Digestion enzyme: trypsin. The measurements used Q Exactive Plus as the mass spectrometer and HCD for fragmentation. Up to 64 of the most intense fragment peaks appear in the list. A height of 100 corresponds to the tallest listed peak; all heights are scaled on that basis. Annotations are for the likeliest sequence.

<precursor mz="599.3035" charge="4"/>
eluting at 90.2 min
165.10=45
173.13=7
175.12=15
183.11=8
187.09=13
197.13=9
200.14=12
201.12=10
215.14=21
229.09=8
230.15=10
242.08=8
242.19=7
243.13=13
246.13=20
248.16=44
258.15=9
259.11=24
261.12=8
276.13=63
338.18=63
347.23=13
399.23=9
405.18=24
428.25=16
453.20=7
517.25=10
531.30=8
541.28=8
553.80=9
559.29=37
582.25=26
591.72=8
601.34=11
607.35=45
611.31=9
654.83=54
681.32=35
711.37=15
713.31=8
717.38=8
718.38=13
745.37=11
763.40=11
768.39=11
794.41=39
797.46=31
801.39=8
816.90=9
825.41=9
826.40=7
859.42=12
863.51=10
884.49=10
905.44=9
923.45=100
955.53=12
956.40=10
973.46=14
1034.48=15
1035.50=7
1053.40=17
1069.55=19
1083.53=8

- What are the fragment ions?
  248.16 y(2), 347.23 y(3), 607.35 y(5), 863.51 y(7), 553.80 y(9)^2, 611.31 y(10)^2, 654.83 y(11)^2, 711.37 y(12)^2, 768.39 y(13)^2, 825.41 y(14)^2, 242.19 b(2), 428.25 b(4), 559.29 b(5), 745.37 b(6), 859.42 b(7), 973.46 b(8), 230.15 y(2)-H2O, 718.38 y(6)-NH3, 816.90 y(14)-NH3^2, 541.28 b(5)-H2O, 531.30 a(5), 717.38 a(6)

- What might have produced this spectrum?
  KLGEMWNNLSDNEKQPYVTK
Match confidence: very high, 99%

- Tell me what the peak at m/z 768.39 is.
  The m/z 768.39 peak is y(13)^2, meaning the last 13 residues (NLSDNEKQPYVTK), charge 2+.